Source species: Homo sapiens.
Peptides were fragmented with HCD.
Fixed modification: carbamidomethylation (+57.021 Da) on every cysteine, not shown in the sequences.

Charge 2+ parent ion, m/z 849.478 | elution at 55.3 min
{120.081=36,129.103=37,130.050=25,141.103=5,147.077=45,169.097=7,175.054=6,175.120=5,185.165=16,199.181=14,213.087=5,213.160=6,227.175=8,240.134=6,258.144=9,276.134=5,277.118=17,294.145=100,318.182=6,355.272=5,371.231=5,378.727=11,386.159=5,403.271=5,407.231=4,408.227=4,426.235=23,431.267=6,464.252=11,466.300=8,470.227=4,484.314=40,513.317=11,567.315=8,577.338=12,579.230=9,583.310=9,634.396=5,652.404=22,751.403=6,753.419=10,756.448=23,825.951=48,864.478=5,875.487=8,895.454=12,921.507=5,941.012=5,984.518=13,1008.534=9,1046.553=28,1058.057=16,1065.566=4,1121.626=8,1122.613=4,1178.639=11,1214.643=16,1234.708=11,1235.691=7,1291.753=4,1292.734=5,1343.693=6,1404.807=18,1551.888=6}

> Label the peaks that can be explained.
120.08  imm(F)
130.05  y1-17
141.10  int(PA-28)
147.08  y1
169.10  int(PA)
199.18  a2
213.09  int(PD)
227.18  b2
240.13  int(KE-18)
258.14  int(KE)
276.13  y2-18
277.12  y2-17
294.15  y2
318.18  int(GLF)
355.27  b3
371.23  int(IKE)
407.23  y3
426.24  int(KEPA)
431.27  int(LGLF)
464.25  y4
466.30  b4-18
470.23  int(PDSGL)
484.31  b4
577.34  y5
583.31  int(PDSGLL)
634.40  b6-18
652.40  b6
864.48  b8
1008.53  b10
1046.55  y10
1121.63  b11
1214.64  y12
1234.71  b12
1343.69  y13
1404.81  b14
1551.89  b15

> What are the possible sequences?
LIKEPAPDSGLLGLFQ (very high, 99%)

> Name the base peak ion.
m/z 294.145 is labelled y2, which refers to the last 2 residues (FQ), charge 1+.

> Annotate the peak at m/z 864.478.
The peak at m/z 864.478 belongs to b8, i.e. the first 8 residues (LIKEPAPD), charge 1+.

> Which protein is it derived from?
Isochorismatase domain-containing protein 2 (ISOC2, Q96AB3), residues 183 to 198.